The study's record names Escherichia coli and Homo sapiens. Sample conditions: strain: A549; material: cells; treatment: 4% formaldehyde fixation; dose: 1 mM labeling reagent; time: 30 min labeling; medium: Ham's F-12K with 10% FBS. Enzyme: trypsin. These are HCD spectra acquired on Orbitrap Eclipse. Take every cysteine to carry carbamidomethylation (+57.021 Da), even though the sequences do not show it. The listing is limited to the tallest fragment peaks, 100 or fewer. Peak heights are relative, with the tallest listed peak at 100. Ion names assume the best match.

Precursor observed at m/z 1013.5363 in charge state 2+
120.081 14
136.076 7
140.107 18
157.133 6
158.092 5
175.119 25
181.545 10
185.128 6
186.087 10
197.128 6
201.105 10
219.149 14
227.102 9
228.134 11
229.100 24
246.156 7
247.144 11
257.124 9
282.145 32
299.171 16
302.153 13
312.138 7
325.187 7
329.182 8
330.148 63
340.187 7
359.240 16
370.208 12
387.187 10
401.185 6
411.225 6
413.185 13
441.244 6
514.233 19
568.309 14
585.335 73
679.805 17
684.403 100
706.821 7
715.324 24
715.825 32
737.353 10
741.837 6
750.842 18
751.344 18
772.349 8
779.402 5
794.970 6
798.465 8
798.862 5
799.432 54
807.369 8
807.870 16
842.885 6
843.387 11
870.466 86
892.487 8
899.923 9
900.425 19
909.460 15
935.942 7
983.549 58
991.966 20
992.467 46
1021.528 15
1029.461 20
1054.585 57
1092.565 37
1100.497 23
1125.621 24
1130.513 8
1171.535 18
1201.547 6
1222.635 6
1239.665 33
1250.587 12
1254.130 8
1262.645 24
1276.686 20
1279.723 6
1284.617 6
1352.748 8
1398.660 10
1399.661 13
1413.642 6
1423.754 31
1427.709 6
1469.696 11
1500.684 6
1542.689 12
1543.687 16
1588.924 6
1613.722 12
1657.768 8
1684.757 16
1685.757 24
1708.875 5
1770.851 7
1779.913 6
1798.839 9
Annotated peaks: 175.119 y1; 779.402 y6; 892.487 y7; 1021.528 y8; 1092.565 y9; 1276.686 y10; 1423.754 y11; 1708.875 y14; 1779.913 y15; 247.144 b2; 158.092 y1-NH3; 219.149 a2; 120.081 imm F
Call: FVADGIFK(prop)AELNEFLTR 40%